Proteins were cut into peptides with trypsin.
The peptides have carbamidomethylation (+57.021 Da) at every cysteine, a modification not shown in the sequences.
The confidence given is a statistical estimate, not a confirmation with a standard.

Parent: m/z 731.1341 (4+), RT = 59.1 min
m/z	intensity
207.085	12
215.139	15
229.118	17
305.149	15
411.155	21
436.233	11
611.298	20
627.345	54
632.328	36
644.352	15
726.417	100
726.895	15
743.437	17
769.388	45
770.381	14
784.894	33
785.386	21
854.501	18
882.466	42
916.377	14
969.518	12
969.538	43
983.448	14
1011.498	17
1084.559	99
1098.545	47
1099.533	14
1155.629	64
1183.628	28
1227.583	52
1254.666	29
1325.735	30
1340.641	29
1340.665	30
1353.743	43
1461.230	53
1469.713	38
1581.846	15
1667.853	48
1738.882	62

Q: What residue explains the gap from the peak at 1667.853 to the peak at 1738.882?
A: Measured gap 71.029 versus residue mass 71.037: a match to alanine (A).

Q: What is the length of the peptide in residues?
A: 25 residues.

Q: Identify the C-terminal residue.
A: Lysine, written K.

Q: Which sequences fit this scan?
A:
- VIREEVKDDVAVVEIESELHEENLK	very high

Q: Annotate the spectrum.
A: 229.118 int(EV), 627.345 b5, 632.328 y5, 726.417 b6, 726.895 b13^2+, 769.388 y6, 784.894 y13^2+, 854.501 b7, 882.466 y7, 969.538 b8, 1011.498 y8, 1084.559 b9, 1098.545 y9, 1155.629 a10, 1183.628 b10, 1227.583 y10, 1254.666 b11, 1325.735 a12, 1340.665 y11, 1353.743 b12, 1469.713 y12, 1581.846 b14, 1667.853 y14, 1738.882 y15

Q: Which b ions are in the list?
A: b5, b6, b7, b8, b9, b10, b11, b12, b13 and b14.

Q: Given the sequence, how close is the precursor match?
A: The theoretical m/z is 731.1330, which gives an error of +1.5 ppm.

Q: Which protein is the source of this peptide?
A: Polyketide synthase (SMACR_03130, A0A8S9A1B2), residues 1312 to 1336; the same sequence is also encoded elsewhere (other genes: 1).